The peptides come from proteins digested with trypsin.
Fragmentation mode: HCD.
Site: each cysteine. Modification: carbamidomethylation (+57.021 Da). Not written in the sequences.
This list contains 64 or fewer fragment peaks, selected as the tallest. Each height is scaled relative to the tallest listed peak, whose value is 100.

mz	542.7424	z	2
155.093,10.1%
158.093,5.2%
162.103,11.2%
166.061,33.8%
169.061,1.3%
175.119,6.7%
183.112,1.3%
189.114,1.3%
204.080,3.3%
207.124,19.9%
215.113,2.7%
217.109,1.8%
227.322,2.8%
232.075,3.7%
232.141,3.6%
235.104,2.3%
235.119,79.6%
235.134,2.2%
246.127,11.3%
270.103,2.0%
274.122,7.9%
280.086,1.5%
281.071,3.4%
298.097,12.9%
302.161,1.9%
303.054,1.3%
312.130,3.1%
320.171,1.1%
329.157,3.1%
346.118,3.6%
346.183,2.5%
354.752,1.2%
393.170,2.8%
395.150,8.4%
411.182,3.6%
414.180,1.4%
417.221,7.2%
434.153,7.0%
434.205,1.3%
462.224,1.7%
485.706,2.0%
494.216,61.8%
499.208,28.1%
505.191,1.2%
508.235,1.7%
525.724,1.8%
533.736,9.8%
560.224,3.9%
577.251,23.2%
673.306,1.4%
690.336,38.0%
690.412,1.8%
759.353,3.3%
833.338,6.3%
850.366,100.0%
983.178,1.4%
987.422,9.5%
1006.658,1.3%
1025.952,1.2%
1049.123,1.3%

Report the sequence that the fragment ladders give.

Since the precursor at m/z 542.7424 has charge 2+, its neutral mass is 1083.470 Da.

The y series is read from the C-terminus and starts from water plus a proton (19.018):
y1 175.119: +156.101 = R
y2 232.141: +57.022 = G
y3 346.183: +114.042 = N
y4 417.221: +71.038 = A
y5 577.251: +160.030 = C(+57.02)
y6 690.336: +113.085 = L/I
y7 850.366: +160.030 = C(+57.02)
y8 987.422: +137.056 = H
The gap from the last y ion to the whole peptide (MH+) is 97.06, which corresponds to P

Beginning at a proton (1.007), read the b ions from the N-terminus:
b2 235.119: +234.112 = possibly A + Y, or F + S, or H + P
b3 395.150: +160.031 = C(+57.02)
b4 508.235: +113.085 = L/I

Peptide match PHCICANGR; calc. mass 1083.470 Da. The masses do not tell L from I, so that choice is not read from the ladders.

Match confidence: near certain
Peak annotations: 175.119 is y1, 232.141 is y2, 346.183 is y3, 417.221 is y4, 577.251 is y5, 690.336 is y6, 850.366 is y7, 987.422 is y8, 494.216 is y8 2+, 235.119 is b2, 395.150 is b3, 508.235 is b4, 158.093 is y1-NH3, 215.113 is y2-NH3, 329.157 is y3-NH3, 560.224 is y5-NH3, 673.306 is y6-NH3, 833.338 is y7-NH3, 485.706 is y8-NH3 2+, 217.109 is b2-H2O, 207.124 is a2, 533.736 is parent-H2O 2+, 204.080 is int CA-CO, 232.075 is int CA, 246.127 is int CI-CO, 270.103 is int HC-CO, 274.122 is int CI, 298.097 is int HC, 346.118 is int CAN, 411.182 is int HCI, 434.153 is int CIC, 505.191 is int CICA